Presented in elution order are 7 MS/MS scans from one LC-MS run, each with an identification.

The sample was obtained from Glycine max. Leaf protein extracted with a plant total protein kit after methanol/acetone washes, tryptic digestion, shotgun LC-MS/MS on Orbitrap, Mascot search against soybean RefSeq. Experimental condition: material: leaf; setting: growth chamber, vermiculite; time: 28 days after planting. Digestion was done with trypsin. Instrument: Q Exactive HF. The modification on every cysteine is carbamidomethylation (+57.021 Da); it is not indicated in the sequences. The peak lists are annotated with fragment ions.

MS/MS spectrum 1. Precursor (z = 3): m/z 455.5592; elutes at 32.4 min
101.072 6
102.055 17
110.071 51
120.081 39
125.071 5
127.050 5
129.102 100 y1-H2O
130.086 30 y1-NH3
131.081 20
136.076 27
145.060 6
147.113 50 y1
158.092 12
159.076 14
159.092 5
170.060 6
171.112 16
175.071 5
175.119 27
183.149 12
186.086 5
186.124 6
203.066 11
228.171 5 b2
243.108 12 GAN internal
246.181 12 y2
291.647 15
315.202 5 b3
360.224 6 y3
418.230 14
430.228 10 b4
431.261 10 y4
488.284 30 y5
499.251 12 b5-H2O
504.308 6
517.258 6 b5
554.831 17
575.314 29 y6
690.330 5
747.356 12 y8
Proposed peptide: KVSDSTGDSGANVK (prob. 99%)
Bond coverage: 11 of 13
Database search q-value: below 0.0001

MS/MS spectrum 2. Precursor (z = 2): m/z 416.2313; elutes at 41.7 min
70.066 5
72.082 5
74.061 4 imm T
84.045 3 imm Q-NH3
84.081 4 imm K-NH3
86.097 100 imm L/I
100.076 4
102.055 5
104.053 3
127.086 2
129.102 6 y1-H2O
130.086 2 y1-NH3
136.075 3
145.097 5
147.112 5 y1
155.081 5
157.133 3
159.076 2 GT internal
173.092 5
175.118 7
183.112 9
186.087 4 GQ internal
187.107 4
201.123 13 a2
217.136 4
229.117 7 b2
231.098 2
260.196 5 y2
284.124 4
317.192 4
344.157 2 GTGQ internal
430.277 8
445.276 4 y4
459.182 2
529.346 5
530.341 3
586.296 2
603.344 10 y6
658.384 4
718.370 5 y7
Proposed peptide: LDGTGQLK (prob. 99%)
Bond coverage: 5 of 7
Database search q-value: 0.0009

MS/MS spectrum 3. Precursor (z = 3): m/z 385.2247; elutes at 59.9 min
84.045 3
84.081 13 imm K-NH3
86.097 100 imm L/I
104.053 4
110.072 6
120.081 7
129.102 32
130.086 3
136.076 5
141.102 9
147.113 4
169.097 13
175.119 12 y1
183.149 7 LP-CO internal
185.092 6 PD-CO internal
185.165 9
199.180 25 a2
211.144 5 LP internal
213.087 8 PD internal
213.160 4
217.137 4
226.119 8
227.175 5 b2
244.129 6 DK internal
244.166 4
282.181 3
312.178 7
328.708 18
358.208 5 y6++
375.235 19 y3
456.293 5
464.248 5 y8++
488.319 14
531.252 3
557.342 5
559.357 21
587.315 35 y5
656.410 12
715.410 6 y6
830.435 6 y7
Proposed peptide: ILPDKPDLSR (prob. 99%)
Bond coverage: 6 of 9
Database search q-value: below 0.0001

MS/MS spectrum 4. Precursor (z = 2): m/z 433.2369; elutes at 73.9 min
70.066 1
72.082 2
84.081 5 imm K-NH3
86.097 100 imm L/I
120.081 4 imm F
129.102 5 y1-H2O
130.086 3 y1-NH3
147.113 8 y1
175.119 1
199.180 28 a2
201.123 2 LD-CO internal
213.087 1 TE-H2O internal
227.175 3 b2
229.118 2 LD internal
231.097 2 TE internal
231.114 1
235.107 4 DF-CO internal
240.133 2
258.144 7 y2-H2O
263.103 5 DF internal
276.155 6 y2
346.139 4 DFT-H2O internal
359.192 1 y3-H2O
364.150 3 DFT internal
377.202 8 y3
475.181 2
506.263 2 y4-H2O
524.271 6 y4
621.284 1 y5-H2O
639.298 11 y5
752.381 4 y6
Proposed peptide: LLDFTEK (prob. 99%)
Bond coverage: 6 of 6
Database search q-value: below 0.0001

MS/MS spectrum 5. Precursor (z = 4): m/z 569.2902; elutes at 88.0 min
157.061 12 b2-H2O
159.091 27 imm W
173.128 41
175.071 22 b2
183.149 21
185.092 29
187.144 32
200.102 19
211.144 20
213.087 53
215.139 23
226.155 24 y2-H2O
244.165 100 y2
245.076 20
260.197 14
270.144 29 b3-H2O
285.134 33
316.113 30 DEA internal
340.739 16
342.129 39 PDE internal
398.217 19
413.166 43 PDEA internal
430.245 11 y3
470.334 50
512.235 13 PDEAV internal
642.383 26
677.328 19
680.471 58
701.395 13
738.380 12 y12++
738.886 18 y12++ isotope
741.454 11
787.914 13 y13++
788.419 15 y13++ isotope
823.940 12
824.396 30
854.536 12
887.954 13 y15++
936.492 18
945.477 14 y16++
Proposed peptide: SSLPDEAVYDKERPGVTWPK (prob. 90%)
Bond coverage: 7 of 19
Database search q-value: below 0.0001

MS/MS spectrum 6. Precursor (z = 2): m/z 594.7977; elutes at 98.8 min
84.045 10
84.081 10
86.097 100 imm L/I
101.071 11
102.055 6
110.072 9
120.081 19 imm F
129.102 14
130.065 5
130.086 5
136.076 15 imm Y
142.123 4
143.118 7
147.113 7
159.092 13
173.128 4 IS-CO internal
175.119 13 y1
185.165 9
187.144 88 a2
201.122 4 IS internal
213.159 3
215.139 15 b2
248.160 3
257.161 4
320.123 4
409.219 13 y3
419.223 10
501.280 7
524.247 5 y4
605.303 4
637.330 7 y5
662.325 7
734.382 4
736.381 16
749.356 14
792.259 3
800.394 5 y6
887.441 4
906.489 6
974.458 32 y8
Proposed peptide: TISSYIDSFR (prob. 99%)
Bond coverage: 6 of 9
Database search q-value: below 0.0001
Protein: aspartate--tRNA ligase (LOC100811577, I1MX58)

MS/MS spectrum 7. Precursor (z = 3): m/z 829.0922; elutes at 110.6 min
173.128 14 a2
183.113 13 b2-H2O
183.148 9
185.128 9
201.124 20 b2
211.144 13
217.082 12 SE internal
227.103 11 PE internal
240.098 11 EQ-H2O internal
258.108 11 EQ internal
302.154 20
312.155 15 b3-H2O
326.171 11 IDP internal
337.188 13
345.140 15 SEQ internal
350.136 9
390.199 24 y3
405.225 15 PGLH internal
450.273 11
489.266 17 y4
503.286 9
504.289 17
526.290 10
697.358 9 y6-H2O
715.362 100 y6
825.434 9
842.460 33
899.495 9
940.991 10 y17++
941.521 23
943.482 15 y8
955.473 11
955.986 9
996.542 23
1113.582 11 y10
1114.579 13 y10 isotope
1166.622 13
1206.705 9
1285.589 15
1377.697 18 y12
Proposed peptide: LSEQFPGLHVYTGIIDPEVNEK (prob. 90%)
Bond coverage: 8 of 21
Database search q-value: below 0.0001